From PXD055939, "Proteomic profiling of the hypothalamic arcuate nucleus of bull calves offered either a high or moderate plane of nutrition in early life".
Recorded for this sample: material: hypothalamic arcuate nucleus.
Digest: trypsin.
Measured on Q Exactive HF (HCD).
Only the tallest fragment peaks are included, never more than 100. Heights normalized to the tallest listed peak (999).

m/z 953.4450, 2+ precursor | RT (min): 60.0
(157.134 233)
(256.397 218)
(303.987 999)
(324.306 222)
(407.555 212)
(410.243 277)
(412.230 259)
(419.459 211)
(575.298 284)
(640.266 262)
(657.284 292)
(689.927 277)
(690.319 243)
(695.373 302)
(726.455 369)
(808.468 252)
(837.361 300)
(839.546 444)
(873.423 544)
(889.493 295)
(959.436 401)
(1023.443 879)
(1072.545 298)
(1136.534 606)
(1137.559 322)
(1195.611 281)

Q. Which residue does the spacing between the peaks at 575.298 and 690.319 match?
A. Gap 115.021: aspartate (D), residue mass 115.027.

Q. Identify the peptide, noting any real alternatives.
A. IAENNDLLWM(ox)DYHQK
Chance of being right: 0.99

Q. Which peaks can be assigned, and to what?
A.
m/z 157.134: a2
m/z 412.230: y3
m/z 575.298: y4
m/z 640.266: b6-NH3
m/z 657.284: b6
m/z 690.319: y5
m/z 837.361: y6
m/z 959.436: y7-CH4SO
m/z 1023.443: y7
m/z 1136.534: y8

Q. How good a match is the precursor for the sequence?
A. Theoretical m/z 953.4436; mass error +1.4 ppm.

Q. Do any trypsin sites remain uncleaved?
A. Missed cleavages: none.